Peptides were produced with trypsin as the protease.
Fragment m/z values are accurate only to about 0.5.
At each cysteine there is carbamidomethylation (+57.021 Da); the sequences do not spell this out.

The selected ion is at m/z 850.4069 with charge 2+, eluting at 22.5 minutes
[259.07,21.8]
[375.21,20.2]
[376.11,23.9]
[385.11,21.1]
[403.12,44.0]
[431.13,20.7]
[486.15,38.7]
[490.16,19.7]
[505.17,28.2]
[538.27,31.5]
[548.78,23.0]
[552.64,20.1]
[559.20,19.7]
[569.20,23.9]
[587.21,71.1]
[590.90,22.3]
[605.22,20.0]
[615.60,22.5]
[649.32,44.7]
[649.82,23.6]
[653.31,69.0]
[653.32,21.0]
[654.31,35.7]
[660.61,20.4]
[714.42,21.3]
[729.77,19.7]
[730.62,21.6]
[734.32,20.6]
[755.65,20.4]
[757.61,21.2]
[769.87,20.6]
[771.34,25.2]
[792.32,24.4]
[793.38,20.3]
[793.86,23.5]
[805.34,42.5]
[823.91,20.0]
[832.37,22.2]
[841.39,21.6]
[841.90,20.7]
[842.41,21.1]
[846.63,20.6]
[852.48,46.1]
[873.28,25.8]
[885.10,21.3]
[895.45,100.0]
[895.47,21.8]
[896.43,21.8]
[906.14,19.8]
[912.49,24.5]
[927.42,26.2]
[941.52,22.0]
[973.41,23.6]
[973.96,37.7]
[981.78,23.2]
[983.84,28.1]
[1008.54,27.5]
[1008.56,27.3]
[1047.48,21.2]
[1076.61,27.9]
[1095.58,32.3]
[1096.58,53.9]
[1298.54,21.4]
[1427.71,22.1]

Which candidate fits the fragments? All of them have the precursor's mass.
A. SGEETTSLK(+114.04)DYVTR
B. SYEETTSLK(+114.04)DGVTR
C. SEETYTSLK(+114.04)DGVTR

Answer: A (SGEETTSLK(+114.04)DYVTR). Ion matches (b and y): 13 for A, 2 for B and 1 for C.

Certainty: very high, 99%
Annotated peaks:
y3 375.21
y4 538.27
y5 653.31
y6 895.45
y7 1008.54
y8 1095.58
y10++ 649.32
b4 403.12
b6 605.22
b8 805.34
b9 1047.48
b4-H2O 385.11
b5-H2O 486.15
b6-H2O 587.21
parent-H2O++ 841.39